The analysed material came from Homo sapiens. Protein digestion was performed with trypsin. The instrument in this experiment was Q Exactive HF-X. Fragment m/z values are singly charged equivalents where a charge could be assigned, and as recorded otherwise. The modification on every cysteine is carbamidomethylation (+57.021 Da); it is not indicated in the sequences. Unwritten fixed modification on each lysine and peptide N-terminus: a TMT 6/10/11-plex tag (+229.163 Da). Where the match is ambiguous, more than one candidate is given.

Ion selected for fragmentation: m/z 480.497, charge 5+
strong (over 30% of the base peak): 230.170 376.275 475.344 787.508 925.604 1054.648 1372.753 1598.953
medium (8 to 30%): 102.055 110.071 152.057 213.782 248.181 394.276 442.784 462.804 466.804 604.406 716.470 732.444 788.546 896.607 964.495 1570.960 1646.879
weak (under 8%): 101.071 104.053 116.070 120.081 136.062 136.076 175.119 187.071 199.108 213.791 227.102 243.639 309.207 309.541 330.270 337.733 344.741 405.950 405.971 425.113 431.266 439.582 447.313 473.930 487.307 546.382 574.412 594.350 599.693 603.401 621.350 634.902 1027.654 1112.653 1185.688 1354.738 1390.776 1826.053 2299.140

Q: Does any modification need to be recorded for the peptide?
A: No, none.

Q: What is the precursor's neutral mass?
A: Using (m/z − 1.00728) × 5, the mass is 2397.449 Da.

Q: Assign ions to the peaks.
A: {"imm. E": 102.055, "imm. M": 104.053, "whole tag": 230.170, "y1": 376.275, "b4++": 442.784, "y2": 475.344, "y3": 574.412, "b7++": 621.350, "y7-H2O++": 634.902, "b2": 716.470, "b3": 787.508, "b6": 1112.653, "a8": 1570.960, "b8": 1598.953}

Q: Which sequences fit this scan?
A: KEAPPMEKPEVVK
P(correct): 0.99
Next best: none close

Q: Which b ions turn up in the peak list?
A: b2, b3, b4, b6, b7 and b8.

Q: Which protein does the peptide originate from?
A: Small ribosomal subunit protein uS19 (RPS15, P62841), residues 65 to 77.

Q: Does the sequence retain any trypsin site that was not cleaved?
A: Yes: after K1 (1 in all).